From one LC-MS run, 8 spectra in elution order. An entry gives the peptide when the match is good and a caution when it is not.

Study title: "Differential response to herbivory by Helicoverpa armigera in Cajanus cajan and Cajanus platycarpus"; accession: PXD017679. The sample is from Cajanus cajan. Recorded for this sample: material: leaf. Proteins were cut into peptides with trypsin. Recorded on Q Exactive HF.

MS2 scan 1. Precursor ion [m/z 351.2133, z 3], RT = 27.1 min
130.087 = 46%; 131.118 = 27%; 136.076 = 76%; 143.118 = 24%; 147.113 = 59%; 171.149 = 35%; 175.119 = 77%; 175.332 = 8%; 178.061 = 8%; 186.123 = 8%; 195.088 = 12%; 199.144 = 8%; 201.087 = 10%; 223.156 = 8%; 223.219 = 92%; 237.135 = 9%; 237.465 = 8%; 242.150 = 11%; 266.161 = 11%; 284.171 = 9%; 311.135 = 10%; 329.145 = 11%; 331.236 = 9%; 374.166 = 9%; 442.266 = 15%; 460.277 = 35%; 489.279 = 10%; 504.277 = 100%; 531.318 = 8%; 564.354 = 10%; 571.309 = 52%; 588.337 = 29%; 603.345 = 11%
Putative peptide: no reliable match

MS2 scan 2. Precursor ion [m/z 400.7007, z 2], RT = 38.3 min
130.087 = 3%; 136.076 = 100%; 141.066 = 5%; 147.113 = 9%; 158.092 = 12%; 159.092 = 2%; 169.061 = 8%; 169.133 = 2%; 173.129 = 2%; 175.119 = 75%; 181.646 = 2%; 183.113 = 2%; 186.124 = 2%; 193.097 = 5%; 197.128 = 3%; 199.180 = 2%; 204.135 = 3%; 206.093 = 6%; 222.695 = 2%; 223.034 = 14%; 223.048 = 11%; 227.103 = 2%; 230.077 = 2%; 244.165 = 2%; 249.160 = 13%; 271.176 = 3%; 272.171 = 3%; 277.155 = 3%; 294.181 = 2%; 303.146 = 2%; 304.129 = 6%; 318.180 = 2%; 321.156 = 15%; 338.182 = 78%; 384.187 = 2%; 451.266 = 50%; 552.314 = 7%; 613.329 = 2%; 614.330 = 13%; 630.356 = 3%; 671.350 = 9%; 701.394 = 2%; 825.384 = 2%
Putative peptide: unassigned

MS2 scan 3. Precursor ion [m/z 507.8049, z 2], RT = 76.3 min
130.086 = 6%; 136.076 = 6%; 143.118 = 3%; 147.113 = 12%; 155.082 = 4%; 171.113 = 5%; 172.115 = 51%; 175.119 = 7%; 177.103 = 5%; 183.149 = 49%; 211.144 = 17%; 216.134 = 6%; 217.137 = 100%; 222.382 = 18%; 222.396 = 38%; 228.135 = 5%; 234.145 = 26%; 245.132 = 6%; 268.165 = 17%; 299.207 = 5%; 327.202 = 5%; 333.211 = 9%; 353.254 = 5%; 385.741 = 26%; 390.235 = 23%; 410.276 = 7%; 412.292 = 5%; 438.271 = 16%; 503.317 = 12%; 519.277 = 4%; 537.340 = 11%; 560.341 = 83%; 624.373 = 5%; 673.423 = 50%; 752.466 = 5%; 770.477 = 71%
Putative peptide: none found

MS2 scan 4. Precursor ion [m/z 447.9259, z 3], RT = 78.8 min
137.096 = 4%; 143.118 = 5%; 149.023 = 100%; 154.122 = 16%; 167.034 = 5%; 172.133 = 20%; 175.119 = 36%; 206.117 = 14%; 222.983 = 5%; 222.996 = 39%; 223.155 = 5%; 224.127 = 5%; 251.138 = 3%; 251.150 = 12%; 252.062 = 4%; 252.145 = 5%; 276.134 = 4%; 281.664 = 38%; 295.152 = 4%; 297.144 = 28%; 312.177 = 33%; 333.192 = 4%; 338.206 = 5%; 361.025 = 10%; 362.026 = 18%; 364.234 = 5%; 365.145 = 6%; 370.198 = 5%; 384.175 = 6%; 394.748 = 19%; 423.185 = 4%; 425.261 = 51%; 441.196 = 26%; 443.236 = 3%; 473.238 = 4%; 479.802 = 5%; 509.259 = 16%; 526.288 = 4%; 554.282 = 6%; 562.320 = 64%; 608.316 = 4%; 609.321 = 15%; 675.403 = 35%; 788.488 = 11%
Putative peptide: no peptide assigned

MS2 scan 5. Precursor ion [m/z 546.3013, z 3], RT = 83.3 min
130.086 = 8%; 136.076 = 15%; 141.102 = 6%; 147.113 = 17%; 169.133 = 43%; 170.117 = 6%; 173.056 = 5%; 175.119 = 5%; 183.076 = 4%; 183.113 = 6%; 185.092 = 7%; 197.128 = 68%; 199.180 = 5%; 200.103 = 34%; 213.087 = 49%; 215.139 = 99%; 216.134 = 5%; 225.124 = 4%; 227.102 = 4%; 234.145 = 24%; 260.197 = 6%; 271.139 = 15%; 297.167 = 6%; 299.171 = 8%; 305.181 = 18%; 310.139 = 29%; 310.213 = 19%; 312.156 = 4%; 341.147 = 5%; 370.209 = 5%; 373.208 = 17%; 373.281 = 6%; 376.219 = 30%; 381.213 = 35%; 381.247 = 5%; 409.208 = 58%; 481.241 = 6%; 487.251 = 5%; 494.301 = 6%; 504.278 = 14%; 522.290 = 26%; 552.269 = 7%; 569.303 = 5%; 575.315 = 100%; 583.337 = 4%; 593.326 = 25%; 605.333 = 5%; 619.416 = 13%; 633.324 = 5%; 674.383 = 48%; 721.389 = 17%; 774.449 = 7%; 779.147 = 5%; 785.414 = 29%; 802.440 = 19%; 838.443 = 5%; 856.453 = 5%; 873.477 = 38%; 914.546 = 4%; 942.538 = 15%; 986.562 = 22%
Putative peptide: not identified

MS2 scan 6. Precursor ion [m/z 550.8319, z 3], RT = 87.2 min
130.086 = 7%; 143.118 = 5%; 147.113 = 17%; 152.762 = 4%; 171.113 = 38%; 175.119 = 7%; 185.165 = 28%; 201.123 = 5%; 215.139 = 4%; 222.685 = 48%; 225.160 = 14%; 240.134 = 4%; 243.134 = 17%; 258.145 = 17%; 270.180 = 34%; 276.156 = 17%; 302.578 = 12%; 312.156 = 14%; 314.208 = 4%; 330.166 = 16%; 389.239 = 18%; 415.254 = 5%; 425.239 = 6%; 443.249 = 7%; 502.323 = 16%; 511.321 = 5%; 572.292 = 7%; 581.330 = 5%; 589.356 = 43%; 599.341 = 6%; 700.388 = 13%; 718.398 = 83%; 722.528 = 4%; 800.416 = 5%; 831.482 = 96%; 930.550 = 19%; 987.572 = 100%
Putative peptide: no confident match

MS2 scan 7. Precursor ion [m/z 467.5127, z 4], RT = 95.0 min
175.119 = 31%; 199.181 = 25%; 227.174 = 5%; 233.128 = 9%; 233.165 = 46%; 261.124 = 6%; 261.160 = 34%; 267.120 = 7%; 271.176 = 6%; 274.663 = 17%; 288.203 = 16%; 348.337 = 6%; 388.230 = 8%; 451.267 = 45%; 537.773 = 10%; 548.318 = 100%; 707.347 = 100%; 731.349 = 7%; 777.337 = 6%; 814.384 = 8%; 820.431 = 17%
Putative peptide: unassigned

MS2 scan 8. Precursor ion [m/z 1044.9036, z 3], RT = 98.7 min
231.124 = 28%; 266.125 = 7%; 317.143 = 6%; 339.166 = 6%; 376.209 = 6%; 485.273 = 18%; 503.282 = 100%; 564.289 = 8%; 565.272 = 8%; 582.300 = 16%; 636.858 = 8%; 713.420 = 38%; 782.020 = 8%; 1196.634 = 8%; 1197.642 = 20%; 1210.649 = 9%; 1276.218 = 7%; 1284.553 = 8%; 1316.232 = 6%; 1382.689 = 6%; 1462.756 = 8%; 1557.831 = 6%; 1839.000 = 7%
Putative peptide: unidentified